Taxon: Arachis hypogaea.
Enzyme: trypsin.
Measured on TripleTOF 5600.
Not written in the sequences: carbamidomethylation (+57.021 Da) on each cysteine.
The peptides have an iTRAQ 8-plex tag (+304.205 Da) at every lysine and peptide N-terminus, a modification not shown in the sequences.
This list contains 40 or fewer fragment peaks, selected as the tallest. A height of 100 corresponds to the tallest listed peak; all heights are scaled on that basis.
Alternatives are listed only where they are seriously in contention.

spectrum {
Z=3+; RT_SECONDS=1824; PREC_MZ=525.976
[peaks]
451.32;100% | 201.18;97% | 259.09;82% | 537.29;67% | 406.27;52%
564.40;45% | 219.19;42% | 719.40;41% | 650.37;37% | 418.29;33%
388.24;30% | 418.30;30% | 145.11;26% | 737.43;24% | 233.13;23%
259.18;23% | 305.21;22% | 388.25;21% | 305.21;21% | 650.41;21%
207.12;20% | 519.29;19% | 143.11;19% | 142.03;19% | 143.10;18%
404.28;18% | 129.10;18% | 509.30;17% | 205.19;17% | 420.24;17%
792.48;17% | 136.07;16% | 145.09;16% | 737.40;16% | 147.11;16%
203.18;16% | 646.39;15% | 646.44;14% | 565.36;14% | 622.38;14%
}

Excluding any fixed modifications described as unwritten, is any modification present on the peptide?
Nope.

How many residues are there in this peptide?
The peptide has 8 residues.

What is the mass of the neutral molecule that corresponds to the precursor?
Using (m/z − 1.00728) × 3, the mass is 1574.906 Da.

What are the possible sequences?
TMLSFQLK
Confidence in the match: confident
Other candidates: none

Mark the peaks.
y1 451.32, y2 564.40, b1 406.27, b2 537.29, b3 650.37, b4 737.43, b2-H2O 519.29, b4-H2O 719.40, a2 509.30, a3 622.38, tag ion 305.21

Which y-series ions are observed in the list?
y1 and y2.

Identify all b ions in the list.
b1, b2, b3 and b4.